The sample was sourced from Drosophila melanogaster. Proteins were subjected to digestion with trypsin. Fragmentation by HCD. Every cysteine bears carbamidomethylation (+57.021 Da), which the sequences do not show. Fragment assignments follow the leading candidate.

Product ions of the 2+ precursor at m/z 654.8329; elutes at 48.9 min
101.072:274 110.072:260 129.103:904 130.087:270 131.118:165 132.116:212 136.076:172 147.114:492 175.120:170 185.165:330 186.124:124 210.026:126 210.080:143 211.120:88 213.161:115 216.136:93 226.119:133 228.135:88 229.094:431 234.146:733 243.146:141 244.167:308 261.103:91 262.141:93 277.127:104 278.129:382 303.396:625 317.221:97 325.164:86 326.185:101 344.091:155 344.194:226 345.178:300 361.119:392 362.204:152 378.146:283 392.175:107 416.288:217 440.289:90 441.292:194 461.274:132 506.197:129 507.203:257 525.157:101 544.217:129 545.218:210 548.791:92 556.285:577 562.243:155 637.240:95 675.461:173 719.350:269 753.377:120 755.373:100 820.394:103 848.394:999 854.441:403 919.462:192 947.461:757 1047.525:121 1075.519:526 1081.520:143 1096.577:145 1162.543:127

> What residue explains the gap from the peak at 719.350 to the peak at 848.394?
The distance between the peaks is 129.044, which fits the residue mass of glutamate (E), 129.043.

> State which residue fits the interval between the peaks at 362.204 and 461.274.
The observed gap, 99.070, agrees with the residue mass of valine (V), 99.068.

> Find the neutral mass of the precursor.
1307.651 Da, where the mass equals 2 times (m/z − 1.00728).

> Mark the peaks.
imm. Q = 101.072, y1-18 = 129.103, y1-17 = 130.087, imm. Y = 136.076, y1 = 147.114, b2-17 = 211.120, y2-18 = 216.136, int(VQ) = 228.135, y2 = 234.146, b3-17 = 325.164, y3-18 = 344.194, y3-17 = 345.178, y3 = 362.204, y4 = 461.274, b5 = 556.285, b6 = 719.350, y6 = 753.377, a7 = 820.394, b7 = 848.394, a8 = 919.462, b8 = 947.461, a9 = 1047.525, b9 = 1075.519, y9 = 1081.520, b10 = 1162.543

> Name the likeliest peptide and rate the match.
1) ARNVDYEVQSK (99%)

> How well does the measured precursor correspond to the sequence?
+3.3 ppm, based on a calculated m/z of 654.8308.